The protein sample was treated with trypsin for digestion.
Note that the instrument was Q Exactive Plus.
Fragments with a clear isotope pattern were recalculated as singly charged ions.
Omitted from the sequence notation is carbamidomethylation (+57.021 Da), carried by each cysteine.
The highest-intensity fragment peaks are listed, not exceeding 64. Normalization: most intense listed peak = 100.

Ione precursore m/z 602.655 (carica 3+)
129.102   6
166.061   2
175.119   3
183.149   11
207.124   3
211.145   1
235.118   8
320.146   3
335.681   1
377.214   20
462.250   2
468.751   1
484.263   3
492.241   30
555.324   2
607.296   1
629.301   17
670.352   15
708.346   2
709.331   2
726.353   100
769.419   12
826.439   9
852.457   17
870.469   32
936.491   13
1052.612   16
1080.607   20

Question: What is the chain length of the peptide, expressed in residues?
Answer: Number of residues: 16.

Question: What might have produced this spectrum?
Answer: IGRIDDVTPIPHDTTR 99%

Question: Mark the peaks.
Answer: [(175.119, "y1"), (183.149, "PI-CO internal"), (207.124, "PH-CO internal"), (211.145, "PI internal"), (235.118, "PH internal"), (335.681, "b6^2"), (377.214, "y3"), (468.751, "y8^2"), (484.263, "b9^2"), (492.241, "y4"), (555.324, "b5"), (629.301, "y5"), (670.352, "b6"), (708.346, "y6-H2O"), (709.331, "y6-NH3"), (726.353, "y6"), (769.419, "b7"), (852.457, "b8-H2O"), (870.469, "b8"), (936.491, "y8"), (1052.612, "a10"), (1080.607, "b10")]

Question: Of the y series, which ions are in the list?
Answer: y1, y3, y4, y5, y6 and y8.

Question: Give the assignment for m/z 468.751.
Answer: m/z 468.751 is identified as y8^2, representing the last 8 residues (PIPHDTTR), charge 2+.

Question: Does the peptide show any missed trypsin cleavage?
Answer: The count is 1, after R3.

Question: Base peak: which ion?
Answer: What appears at m/z 726.353 is y6, namely the last 6 residues (PHDTTR), charge 1+.